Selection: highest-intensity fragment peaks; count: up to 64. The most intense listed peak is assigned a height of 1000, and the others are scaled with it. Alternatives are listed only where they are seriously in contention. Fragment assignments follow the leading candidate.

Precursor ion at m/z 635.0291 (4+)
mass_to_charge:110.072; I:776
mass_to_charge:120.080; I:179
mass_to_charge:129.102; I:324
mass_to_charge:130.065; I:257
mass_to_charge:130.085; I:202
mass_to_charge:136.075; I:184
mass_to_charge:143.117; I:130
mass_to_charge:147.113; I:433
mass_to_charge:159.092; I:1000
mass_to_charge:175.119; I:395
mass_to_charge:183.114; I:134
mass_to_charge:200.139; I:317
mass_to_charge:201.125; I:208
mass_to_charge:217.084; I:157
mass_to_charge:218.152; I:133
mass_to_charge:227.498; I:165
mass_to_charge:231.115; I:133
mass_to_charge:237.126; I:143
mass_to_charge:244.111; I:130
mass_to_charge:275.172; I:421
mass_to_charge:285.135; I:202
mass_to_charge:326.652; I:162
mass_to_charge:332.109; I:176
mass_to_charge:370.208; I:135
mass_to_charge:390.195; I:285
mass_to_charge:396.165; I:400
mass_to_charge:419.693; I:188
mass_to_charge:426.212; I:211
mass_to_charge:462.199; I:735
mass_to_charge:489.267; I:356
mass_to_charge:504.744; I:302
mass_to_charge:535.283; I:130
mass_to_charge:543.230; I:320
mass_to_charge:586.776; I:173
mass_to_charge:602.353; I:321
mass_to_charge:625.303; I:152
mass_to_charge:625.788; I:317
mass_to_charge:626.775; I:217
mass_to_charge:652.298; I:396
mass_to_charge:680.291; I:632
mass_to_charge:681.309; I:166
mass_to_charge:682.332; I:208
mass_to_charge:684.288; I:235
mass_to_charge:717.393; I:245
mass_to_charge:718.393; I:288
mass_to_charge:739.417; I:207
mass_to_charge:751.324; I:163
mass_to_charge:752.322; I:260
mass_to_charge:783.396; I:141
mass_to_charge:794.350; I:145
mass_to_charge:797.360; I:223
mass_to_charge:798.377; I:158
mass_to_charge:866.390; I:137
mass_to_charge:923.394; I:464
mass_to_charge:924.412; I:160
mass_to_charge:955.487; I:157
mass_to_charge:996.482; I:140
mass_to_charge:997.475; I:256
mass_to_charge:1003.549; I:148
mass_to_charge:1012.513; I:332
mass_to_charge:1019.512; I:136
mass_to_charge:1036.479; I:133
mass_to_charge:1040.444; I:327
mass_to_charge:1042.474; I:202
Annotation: 175.119: y1; 396.165: b3; 543.230: b4; 680.291: b5; 923.394: b7; 462.199: b7(2+); 244.111: y4-17(2+); 231.115: a2; 652.298: a5; 110.072: Imm-H; 120.080: Imm-F; 159.092: Imm-W
Ranking:
1) [-17.0265]-QFHFHWGAVNEWGSEHTVDDR - high
Formula: C115H149N33O34
Theoretical neutral mass: 2536.0945 Da
Precursor mass error: -2.8 ppm
Matched intensity: 33%
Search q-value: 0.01
Measured neutral mass: 2536.087 Da
Order not fixed by the main ion series: Q1-H3, W6-G7, A8-D20

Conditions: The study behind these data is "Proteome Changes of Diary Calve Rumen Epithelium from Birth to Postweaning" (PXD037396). Sample species: Bos taurus. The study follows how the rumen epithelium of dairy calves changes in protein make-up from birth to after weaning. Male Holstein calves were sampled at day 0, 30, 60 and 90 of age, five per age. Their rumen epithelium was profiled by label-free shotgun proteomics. Sample details: strain: Holstein; material: rumen epithelium. The peptides result from digestion with trypsin. Acquisition: HCD on Q Exactive HF.